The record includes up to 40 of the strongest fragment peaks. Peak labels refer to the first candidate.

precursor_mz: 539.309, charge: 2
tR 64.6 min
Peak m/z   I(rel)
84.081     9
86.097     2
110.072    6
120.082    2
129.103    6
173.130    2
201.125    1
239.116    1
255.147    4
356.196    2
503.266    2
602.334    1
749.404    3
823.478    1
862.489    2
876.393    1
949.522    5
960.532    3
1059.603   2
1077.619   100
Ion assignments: 84.081 immonium K-NH3, 86.097 immonium L/I, 110.072 immonium H, 120.082 immonium F, 255.147 y2, 356.196 y3, 503.266 y4, 602.334 y5, 749.404 y6, 823.478 b7, 862.489 y7, 949.522 y8, 960.532 b8, 1077.619 precursor
Matches:
1. KSIFVFTHV | very strong
Calculated monoisotopic mass: 1076.6019 Da; Matched intensity: 92%; Protein match: NADH dehydrogenase [ubiquinone] 1 beta subcomplex subunit 6 (NDUFB6, O95139); Location: 67-75; Order not shown by the fragments: none

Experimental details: This sample is of Homo sapiens origin. The sample: run type: fraction series; strain: SK-N-MC expressing HLA-A*02:01; material: cells; health: Ewing sarcoma; treatment: untreated; extract: HLA class I peptides (bb7.2 immunoprecipitation); fraction: 8. The peptides were not produced by a protease digestion step. Acquisition instrument: Orbitrap Fusion.